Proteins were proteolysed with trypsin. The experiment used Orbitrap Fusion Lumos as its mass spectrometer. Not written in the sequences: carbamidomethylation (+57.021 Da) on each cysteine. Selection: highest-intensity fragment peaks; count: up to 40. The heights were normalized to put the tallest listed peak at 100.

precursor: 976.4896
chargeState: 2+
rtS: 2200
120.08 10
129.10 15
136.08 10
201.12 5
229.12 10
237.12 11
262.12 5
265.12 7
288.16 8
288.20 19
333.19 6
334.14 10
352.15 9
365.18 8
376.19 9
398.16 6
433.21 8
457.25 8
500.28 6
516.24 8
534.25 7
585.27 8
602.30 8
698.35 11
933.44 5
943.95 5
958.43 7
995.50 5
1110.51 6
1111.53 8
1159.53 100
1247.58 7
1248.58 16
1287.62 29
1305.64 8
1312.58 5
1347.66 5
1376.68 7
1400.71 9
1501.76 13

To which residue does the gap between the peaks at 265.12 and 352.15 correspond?
Gap: 87.03 | Match: serine (S) | Residue mass: 87.03

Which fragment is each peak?
imm Y = 136.08, internal VT = 201.12, a2+ = 237.12, b2+ = 265.12, internal SVT = 288.16, b3-H2O+ = 334.14, b3+ = 352.15, b4-H2O+ = 433.21, y7+ = 933.44, y9+ = 1159.53, y10+ = 1287.62, y11+ = 1400.71, y12+ = 1501.76

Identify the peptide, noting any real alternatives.
TYSVTIKPEWNVNNMR
How sure: 0.99
Competing matches: none in contention